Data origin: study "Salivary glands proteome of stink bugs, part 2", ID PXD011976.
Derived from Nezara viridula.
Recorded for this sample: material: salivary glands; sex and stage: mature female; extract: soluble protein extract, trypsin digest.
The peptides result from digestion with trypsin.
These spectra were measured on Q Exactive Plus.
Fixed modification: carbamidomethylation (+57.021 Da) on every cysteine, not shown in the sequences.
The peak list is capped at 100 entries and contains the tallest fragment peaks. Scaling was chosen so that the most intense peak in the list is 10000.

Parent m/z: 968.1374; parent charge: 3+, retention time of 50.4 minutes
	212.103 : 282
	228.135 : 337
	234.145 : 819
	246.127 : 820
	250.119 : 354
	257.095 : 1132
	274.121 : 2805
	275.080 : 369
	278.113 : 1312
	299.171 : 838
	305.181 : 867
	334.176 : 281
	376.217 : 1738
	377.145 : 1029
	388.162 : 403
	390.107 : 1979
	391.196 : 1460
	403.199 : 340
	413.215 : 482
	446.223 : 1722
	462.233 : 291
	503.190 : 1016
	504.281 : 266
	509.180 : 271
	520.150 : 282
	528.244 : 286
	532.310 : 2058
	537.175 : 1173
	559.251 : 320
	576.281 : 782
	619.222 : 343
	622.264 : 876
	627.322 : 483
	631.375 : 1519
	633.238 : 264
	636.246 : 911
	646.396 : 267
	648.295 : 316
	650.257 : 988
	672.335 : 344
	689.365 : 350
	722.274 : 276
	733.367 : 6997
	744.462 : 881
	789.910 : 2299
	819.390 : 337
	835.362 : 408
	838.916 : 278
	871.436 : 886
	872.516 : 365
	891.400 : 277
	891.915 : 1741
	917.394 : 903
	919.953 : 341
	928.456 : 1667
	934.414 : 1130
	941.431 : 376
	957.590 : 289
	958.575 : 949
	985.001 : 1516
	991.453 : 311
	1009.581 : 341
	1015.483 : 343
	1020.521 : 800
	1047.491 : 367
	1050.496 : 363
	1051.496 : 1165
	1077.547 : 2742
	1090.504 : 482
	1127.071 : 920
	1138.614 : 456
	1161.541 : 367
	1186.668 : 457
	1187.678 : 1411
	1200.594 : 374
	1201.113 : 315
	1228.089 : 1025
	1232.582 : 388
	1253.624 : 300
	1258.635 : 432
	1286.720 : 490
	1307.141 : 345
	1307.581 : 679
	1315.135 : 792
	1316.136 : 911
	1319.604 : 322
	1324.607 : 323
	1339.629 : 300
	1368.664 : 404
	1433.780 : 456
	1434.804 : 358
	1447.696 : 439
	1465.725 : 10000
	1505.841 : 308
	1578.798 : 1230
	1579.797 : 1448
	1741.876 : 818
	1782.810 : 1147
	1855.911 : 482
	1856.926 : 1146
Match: ICNDFVNALNYLPDDEHQIVGVAASK [99%]
Formula: C127H196N34O42S | Mass error: -2.2 ppm | Explained intensity: 72% | Cleavages seen: 22 of 25 | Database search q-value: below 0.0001 | Neutral mass: 2901.390 Da | Order taken from the database: I1-C2, G21-V22, S25-K26
Interpreted peaks:
y14 1465.725
y14²⁺ 733.367
b2 274.121
y20²⁺ 1077.547
y15²⁺ 789.910
y6 532.310
internal CND 390.107
y4 376.217
y17²⁺ 928.456
y7 631.375
y18²⁺ 985.001
internal LNY 391.196
y15 iso1 1579.797
internal NY 278.113
y15 1578.798
internal CNDF 537.175
b8 934.414
internal NDF 377.145
b4 503.190
b5 650.257
y21²⁺ 1127.071
b8-NH3 917.394
y16²⁺ 871.436
y8 744.462
a5 622.264
y3 305.181
internal NAL 299.171
a2 246.127
y2 234.145
y16 1741.876
y19²⁺ 1020.521
y24²⁺ 1315.135
b11-NH3 1307.581
y12²⁺ 627.322
y17 1855.911
internal NALN 413.215
y11 1138.614
y14-H2O 1447.696
y13 1368.664
b3 388.162
y22²⁺ 1200.594
internal CN 275.080
b9 1047.491
b10 1161.541
y9 872.516
internal NY-CO 250.119
y17-NH3²⁺ 919.953
y10 1009.581
internal LN 228.135
b11 1324.607
y12 1253.624
internal ALNY 462.233
internal PDDEHQ 722.274
internal LNYL 504.281
b5-NH3 633.238
Probable co-eluting peptide: IGYNPASVAFVPISGWHGDNMLEPSDK [z=3] - b3 334.176, y4 446.223, y7 819.390, y16 1782.810